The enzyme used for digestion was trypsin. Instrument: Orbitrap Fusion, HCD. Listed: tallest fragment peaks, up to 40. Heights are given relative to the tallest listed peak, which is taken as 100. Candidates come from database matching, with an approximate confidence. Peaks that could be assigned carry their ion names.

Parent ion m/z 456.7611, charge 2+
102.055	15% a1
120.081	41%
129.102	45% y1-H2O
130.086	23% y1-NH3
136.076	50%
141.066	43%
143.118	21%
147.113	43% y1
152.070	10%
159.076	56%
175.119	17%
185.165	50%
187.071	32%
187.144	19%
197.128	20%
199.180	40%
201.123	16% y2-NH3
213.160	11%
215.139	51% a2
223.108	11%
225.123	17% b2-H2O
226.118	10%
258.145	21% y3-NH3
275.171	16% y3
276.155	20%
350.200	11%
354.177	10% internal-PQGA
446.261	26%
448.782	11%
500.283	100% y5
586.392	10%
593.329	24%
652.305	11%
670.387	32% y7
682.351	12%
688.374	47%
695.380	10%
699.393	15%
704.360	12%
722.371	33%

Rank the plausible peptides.
ELGLPQGAK (confidence 0.99)